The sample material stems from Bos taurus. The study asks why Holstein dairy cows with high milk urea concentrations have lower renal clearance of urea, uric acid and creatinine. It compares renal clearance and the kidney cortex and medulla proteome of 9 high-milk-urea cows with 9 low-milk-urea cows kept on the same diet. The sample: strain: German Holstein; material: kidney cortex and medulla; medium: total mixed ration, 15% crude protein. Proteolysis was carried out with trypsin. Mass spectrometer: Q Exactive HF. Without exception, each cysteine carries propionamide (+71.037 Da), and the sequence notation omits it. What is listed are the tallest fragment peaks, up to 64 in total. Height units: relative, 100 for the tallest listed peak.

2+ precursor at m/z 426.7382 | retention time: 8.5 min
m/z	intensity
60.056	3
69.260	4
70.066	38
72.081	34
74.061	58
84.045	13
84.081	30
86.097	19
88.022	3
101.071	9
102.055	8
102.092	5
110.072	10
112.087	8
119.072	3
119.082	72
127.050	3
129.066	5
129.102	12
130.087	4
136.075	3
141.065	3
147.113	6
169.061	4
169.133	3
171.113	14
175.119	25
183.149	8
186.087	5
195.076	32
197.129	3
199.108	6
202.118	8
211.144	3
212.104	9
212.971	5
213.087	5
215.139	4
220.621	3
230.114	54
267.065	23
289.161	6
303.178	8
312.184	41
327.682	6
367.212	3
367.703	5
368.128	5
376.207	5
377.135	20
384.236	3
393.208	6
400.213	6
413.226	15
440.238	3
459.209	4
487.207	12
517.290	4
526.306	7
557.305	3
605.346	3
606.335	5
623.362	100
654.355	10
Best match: TQPLTHR [almost certain]
PTMs: none; Cleavages seen: 4 of 6; Neutral mass: 851.462 Da; Order not fixed by the main ion series: T1-Q2, T5-H6
Peak labels:
60.056	3	n/a
69.260	4	n/a
70.066	38	imm(P)
72.081	34	n/a
74.061	58	a1
84.045	13	imm(Q-NH3)
84.081	30	n/a
86.097	19	imm(L/I)
88.022	3	n/a
101.071	9	imm(Q)
102.055	8	n/a
102.092	5	n/a
110.072	10	imm(H)
112.087	8	imm(R-NH3)
119.072	3	n/a
119.082	72	n/a
127.050	3	n/a
129.066	5	n/a
129.102	12	n/a
130.087	4	n/a
136.075	3	n/a
141.065	3	n/a
147.113	6	n/a
169.061	4	n/a
169.133	3	n/a
171.113	14	n/a
175.119	25	y1
183.149	8	internal PL-CO
186.087	5	n/a
195.076	32	n/a
197.129	3	internal LT-H2O
199.108	6	n/a
202.118	8	a2
211.144	3	internal PL
212.104	9	b2-H2O
212.971	5	n/a
213.087	5	b2-NH3
215.139	4	internal LT
220.621	3	n/a
230.114	54	b2
267.065	23	n/a
289.161	6	n/a
303.178	8	y5-H2O++
312.184	41	y5++
327.682	6	n/a
367.212	3	y6-H2O++
367.703	5	y6-NH3++
368.128	5	n/a
376.207	5	n/a
377.135	20	n/a
384.236	3	n/a
393.208	6	n/a
400.213	6	n/a
413.226	15	y3
440.238	3	n/a
459.209	4	n/a
487.207	12	n/a
517.290	4	n/a
526.306	7	y4
557.305	3	n/a
605.346	3	y5-H2O
606.335	5	y5-NH3
623.362	100	y5
654.355	10	n/a